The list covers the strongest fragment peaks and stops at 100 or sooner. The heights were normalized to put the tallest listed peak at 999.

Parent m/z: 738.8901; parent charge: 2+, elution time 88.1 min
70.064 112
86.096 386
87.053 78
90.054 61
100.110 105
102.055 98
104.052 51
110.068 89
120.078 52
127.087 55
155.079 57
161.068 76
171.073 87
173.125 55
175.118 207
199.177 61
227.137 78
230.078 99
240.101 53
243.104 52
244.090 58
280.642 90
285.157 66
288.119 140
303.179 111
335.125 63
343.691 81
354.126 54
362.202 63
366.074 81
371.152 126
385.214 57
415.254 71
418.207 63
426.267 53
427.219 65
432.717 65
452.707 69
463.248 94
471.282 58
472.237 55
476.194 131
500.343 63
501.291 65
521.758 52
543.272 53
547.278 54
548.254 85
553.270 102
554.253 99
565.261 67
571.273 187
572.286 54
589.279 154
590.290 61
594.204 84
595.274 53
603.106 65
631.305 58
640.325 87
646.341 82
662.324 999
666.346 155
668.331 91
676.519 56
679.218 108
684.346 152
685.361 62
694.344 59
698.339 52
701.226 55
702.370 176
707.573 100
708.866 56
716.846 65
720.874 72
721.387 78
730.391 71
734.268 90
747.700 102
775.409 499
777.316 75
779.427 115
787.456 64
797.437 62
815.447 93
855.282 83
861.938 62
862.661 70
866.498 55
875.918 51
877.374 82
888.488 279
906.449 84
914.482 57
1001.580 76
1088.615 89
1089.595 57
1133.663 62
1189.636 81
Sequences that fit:
1) DATTSLLLPFDAGR | firm, 99%
Modified residues: none
Molecular formula: C65H105N17O22
Precursor error: +2.5 ppm
Share of listed intensity explained: 45%
Bonds covered: 9 of 13
Protein: Uncharacterized protein (HFX_0993, I3R3A1)
Position in protein: 14-27
Species: Haloferax mediterranei
Order not fixed by the main ion series: D1-T3, P9-F10, A12-G13
What each peak is: 662.324 y6, 775.409 y7, 86.096 imm. L/I, 888.488 y8, 175.118 y1, 571.273 b6-H2O, 702.370 b7, 589.279 b6, 684.346 b7-H2O, 288.119 b3, 476.194 b5, 371.152 b4-H2O, 70.064 imm. P, 303.179 y3, 815.447 b8, 1088.615 y10, 548.254 y5-NH3, 1189.636 y11, 1001.580 y9, 415.254 internal-TSLL, 501.291 y9^2+, 787.456 a8, 418.207 y4, 797.437 b8-H2O, 120.078 imm. F

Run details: Derived from Haloferax mediterranei ATCC 33500. Experimental condition: strain: R-4 (ATCC 33500); material: membrane fraction (detergent micelles); genotype: wild type; treatment: anaerobic with 50 mM nitrate (denitrifying); time: 6 days anaerobic incubation; medium: 20% salt water with 0.5% yeast extract; extract: Triton X-100 solubilised membrane proteins; method: reversed-phase peptide LC, positive ESI QTOF, Auto MS/MS. The peptides result from digestion with trypsin. Method used for fragmentation: CID.